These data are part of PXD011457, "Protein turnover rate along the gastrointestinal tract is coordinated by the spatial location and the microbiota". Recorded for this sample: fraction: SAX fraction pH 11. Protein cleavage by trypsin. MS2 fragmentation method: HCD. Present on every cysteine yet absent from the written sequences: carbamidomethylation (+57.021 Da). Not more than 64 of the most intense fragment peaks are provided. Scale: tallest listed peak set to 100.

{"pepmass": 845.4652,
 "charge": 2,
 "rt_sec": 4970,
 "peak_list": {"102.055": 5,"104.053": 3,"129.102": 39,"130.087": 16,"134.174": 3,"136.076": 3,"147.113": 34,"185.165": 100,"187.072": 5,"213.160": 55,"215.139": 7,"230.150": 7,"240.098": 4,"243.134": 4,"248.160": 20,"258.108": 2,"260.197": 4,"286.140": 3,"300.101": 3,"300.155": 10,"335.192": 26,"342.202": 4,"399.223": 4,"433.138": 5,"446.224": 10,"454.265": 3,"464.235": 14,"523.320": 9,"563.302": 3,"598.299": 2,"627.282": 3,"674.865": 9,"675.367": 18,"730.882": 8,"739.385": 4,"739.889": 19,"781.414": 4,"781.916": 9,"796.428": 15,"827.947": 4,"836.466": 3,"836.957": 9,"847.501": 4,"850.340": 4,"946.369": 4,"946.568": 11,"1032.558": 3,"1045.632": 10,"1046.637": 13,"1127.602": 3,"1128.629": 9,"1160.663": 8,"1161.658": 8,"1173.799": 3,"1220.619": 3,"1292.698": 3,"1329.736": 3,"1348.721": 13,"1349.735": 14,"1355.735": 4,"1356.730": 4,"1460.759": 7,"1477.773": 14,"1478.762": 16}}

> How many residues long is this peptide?
It contains 15 residues.

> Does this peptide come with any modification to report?
None to report.

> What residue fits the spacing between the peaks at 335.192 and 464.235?
gap=129.043; residue=glutamate (E); residue mass=129.043

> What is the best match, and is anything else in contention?
VLEGMDVVRKVESTK - firm, 99%

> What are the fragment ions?
102.055 (immonium E) | 104.053 (immonium M) | 129.102 (y1-H2O) | 130.087 (y1-NH3) | 147.113 (y1) | 185.165 (a2) | 187.072 (int(EG)) | 213.160 (b2) | 215.139 (int(LE-CO)) | 230.150 (y2-H2O) | 243.134 (int(LE)) | 248.160 (y2) | 300.155 (int(LEG)) | 335.192 (y3) | 342.202 (b3) | 399.223 (b4) | 433.138 (int(EGMD)) | 446.224 (y4-H2O) | 464.235 (y4) | 523.320 (y9^2) | 563.302 (y5) | 627.282 (b6-H2O) | 674.865 (y12^2) | 739.385 (y13^2) | 836.957 (parent-NH3^2) | 847.501 (y7) | 946.568 (y8) | 1045.632 (y9) | 1160.663 (y10) | 1161.658 (y10 M+1) | 1348.721 (y12) | 1349.735 (y12 M+1) | 1355.735 (b12) | 1356.730 (b12 M+1) | 1477.773 (y13)

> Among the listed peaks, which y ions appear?
y1, y2, y3, y4, y5, y7, y8, y9, y10, y12 and y13.

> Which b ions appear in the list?
b2, b3, b4 and b12.

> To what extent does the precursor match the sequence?
+1.6 ppm, based on a calculated m/z of 845.4638.

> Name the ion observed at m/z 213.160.
At m/z 213.160: b2, corresponding to the first 2 residues (VL), charge 1+.